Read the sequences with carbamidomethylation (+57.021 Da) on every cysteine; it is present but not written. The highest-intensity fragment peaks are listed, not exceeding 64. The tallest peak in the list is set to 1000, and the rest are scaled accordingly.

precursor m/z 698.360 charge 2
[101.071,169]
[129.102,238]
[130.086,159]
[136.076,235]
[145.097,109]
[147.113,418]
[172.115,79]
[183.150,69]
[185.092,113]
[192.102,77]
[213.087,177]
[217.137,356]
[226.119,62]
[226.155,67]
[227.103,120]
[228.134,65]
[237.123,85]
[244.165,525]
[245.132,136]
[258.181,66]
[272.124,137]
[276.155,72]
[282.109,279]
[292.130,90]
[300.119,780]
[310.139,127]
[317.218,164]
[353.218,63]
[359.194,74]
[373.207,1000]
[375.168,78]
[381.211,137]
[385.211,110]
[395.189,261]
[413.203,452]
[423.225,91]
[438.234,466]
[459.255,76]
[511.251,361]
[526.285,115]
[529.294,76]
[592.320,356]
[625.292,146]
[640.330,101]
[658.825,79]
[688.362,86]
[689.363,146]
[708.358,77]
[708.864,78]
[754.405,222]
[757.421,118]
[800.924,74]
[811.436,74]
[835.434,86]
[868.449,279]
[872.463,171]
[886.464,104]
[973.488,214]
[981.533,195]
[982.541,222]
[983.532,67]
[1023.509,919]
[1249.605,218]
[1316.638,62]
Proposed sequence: [Gln->pyro-Glu]-QTPLSELRDPEK
Certainty: 0.99
Could also be: none
PTMs: cyclisation to pyroglutamate on the N-terminus; Calculated monoisotopic mass: 1394.7042 Da; Matched intensity: 39%; Backbone bonds with an ion: 8 of 11; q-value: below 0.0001; From protein: Cytochrome b-c1 complex subunit Rieske, mitochondrial (NEZAVI_LOCUS2735, A0A9P0H3J4); Protein positions: 187-198; Protein's organism: Nezara viridula; Order taken from the database: Q1-T2, L7-D9
Fragment matches: 101.071 immonium Q | 129.102 y1-H2O+ | 130.086 y1-NH3+ | 147.113 y1+ | 185.092 a2+ | 213.087 b2+ | 276.155 y2+ | 292.130 b3-H2O+ | 310.139 b3+ | 373.207 y3+ | 423.225 b4+ | 592.320 y10++ | 757.421 y6+ | 868.449 y7-H2O+ | 886.464 y7+ | 973.488 y8+ | 1023.509 b9+ | 1249.605 b11+

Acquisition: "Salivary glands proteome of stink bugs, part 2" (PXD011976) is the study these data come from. The material is from Nezara viridula. Sample conditions: material: salivary glands; sex and stage: mature female; extract: soluble protein extract, trypsin digest. Proteins were subjected to digestion with trypsin. Instrument = Q Exactive Plus.